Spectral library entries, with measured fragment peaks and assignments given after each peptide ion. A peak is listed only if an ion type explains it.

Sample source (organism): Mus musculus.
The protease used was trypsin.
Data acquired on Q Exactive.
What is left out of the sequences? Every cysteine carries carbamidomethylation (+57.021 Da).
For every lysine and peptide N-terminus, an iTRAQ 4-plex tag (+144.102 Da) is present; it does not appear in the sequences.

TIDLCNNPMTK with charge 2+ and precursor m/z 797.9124
133.043, Intensität 42 <imm(C(cam))>
145.108, Intensität 348 <whole tag>
218.161, Intensität 328 <a(1)>
246.156, Intensität 436 <b(1)>
275.081, Intensität 42 <internal CN>
291.215, Intensität 523 <y(1)>
359.241, Intensität 131 <b(2)>
374.253, Intensität 62 <y(2)-18>
389.123, Intensität 70 <internal CNN>
392.262, Intensität 449 <y(2)>
474.268, Intensität 999 <b(3)>
523.303, Intensität 95 <y(3)>
559.358, Intensität 57 <a(4)>
587.352, Intensität 182 <b(4)>
602.346, Intensität 86 <y(4)-18>
620.356, Intensität 772 <y(4)>
717.371, Intensität 43 <y(5)-17>
734.395, Intensität 95 <y(5)>
747.382, Intensität 59 <b(5)>
848.439, Intensität 70 <y(6)>
861.425, Intensität 85 <b(6)>
975.470, Intensität 86 <b(7)>
1008.471, Intensität 65 <y(7)>
1121.554, Intensität 76 <y(8)>
1236.576, Intensität 50 <y(9)>
How sure: 0.99

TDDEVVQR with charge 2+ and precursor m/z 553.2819
101.071, Intensität 75 <imm(Q)>
112.087, Intensität 83 <imm(R-17)>
145.108, Intensität 298 <whole tag>
158.092, Intensität 153 <y(1)-17>
175.119, Intensität 999 <y(1)>
218.161, Intensität 294 <a(1)>
228.134, Intensität 134 <internal VQ>
245.077, Intensität 60 <internal DE>
246.157, Intensität 187 <b(1)>
286.151, Intensität 361 <y(2)-17>
303.177, Intensität 145 <y(2)>
344.145, Intensität 99 <internal DEV>
360.104, Intensität 119 <internal DDE>
361.184, Intensität 292 <b(2)>
385.219, Intensität 190 <y(3)-17>
402.246, Intensität 180 <y(3)>
459.172, Intensität 82 <internal DDEV>
476.211, Intensität 760 <b(3)>
501.314, Intensität 392 <y(4)>
544.278, Intensität 103 <precursor-18^2>
577.259, Intensität 88 <a(4)>
605.254, Intensität 932 <b(4)>
612.346, Intensität 75 <y(5)-18>
630.357, Intensität 973 <y(5)>
676.327, Intensität 96 <a(5)>
704.322, Intensität 736 <b(5)>
728.359, Intensität 52 <y(6)-17>
745.384, Intensität 740 <y(6)>
803.391, Intensität 184 <b(6)>
843.384, Intensität 60 <y(7)-17>
860.411, Intensität 625 <y(7)>
How sure: 0.99

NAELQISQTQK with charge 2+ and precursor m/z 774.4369
101.071, Intensität 53 <imm(Q)>
145.108, Intensität 411 <whole tag>
216.098, Intensität 78 <internal SQ>
231.157, Intensität 75 <a(1)>
242.150, Intensität 135 <internal LQ>
259.152, Intensität 352 <b(1)>
291.214, Intensität 854 <y(1)>
302.193, Intensität 78 <a(2)>
330.189, Intensität 167 <b(2)>
401.263, Intensität 134 <y(2)-18>
402.246, Intensität 269 <y(2)-17>
419.274, Intensität 187 <y(2)>
431.237, Intensität 200 <a(3)>
442.202, Intensität 47 <b(3)-17>
459.232, Intensität 999 <b(3)>
502.311, Intensität 57 <y(3)-18>
520.320, Intensität 395 <y(3)>
544.322, Intensität 70 <a(4)>
572.316, Intensität 381 <b(4)>
631.357, Intensität 104 <y(4)-17>
648.379, Intensität 114 <y(4)>
672.383, Intensität 66 <a(5)>
700.375, Intensität 401 <b(5)>
718.388, Intensität 51 <y(5)-17>
735.412, Intensität 484 <y(5)>
813.456, Intensität 89 <b(6)>
830.484, Intensität 62 <y(6)-18>
848.499, Intensität 189 <y(6)>
958.551, Intensität 63 <y(7)-18>
959.533, Intensität 93 <y(7)-17>
976.557, Intensität 131 <y(7)>
1089.642, Intensität 71 <y(8)>
1289.722, Intensität 62 <y(10)>
How sure: 0.99

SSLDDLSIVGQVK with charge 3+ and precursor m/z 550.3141
145.108, Intensität 263 <whole tag>
291.215, Intensität 999 <y(1)>
390.283, Intensität 279 <y(2)>
501.315, Intensität 71 <y(3)-17>
547.284, Intensität 169 <b(4)>
575.365, Intensität 372 <y(4)>
662.312, Intensität 439 <b(5)>
674.433, Intensität 163 <y(5)>
775.396, Intensität 137 <b(6)>
844.418, Intensität 400 <b(7)-18>
862.429, Intensität 147 <b(7)>
How sure: 0.99